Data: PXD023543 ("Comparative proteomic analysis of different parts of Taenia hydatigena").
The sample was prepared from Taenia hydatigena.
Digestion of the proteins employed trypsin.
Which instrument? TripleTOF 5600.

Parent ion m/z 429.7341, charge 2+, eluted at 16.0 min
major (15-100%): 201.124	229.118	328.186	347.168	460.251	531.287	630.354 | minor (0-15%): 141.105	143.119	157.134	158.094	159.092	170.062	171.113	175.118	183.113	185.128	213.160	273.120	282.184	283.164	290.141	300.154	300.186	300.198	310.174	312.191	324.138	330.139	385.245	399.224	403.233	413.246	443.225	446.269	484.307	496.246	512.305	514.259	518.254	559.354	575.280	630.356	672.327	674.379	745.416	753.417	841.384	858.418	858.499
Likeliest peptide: DLVALGDR 0.90
Modified residues: none; Chemical formula: C36H63N11O13; Monoisotopic mass: 857.4607 Da; Precursor error: -8.2 ppm; Matched intensity: 65%; Bond coverage: 5 of 7; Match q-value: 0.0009; Residues whose order the peaks leave open: D1-L2, G6-D7
Ion assignments: int. VA-CO 143.12; int. AL-CO 157.13; y1-NH3+ 158.09; int. VA 171.11; y1+ 175.12; int. AL 185.13; a2+ 201.12; int. LV 213.16; b2+ 229.12; y2-NH3+ 273.12; b3-H2O+ 310.17; b3+ 328.19; y3-NH3+ 330.14; y3+ 347.17; b4+ 399.22; y4-NH3+ 443.23; y4+ 460.25; b5+ 512.31; y5-NH3+ 514.26; y5+ 531.29; y6+ 630.36
Looks chimeric with: WPGDLDR, 2+, precursor 429.71. Ions: y3+ 403.23; y4+ 518.25; y5+ 575.28; y6+ 672.33